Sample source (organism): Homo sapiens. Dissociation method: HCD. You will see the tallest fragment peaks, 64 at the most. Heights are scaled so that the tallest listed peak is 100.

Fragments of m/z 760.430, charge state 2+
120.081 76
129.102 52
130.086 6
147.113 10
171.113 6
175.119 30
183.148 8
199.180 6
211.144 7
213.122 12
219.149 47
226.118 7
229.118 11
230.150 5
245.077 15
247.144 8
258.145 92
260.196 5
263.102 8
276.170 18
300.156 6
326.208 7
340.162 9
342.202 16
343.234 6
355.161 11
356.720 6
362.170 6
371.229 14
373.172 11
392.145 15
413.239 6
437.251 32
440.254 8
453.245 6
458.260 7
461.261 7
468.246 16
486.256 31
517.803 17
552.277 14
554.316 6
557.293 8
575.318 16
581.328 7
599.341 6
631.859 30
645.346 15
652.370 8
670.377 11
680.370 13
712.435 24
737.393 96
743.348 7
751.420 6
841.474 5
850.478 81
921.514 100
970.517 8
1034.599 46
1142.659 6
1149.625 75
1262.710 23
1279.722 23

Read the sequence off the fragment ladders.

The precursor ion (m/z 760.430, charge 2+) has a neutral mass of 1518.845 Da.

The y-ion series, read from the C-terminus, with a start of 19.018 (water plus a proton):
y1 175.119: +156.101 = R
y3 437.251: +262.132 = a gap that fits V + Y (order open)
y4 552.277: +115.026 = D
y5 680.370: +128.093 = K
y6 737.393: +57.023 = G
y7 850.478: +113.085 = L/I
y8 921.514: +71.036 = A
y9 1034.599: +113.085 = L/I
y10 1149.625: +115.026 = D
y11 1262.710: +113.085 = L/I
What remains between the final y ion and the whole peptide (MH+)? 257.14 = a gap that fits E + K, or R + T (order open)

b series from the N-terminal end, starting value H+ (1.007):
b? 258.145: +257.138 = a gap that fits E + K, or R + T (order open)
b? 371.229: +113.084 = L/I
b? 486.256: +115.027 = D
b? 599.341: +113.085 = L/I
b? 670.377: +71.036 = A

Together the steps give (257.138 Da)LDLALGKD(262.132 Da)R, with each open stretch written as its mass. Each L may be isoleucine.

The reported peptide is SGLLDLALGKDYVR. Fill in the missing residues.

257.138 = SGL (calculated 257.138)
262.132 = YV (calculated 262.132)
Whole peptide: calculated 1518.841 Da, measured 1518.845.

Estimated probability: 99%
Fragment matches: y1 = 175.12; y3 = 437.25; y4 = 552.28; y5 = 680.37; y6 = 737.39; y7 = 850.48; y8 = 921.51; y8^2 = 461.26; y9 = 1034.60; y9^2 = 517.80; y10 = 1149.63; y10^2 = 575.32; y11 = 1262.71; y11^2 = 631.86; b3 = 258.15; b4 = 371.23; b5 = 486.26; b6 = 599.34; b7 = 670.38; b5-18 = 468.25; b6-18 = 581.33; b7-18 = 652.37; a3 = 230.15; a4 = 343.23; a5 = 458.26; prec-18^2 = 751.42; int GL = 171.11; int LD = 229.12; int DLA = 300.16; int LLD = 342.20; int LDLA = 413.24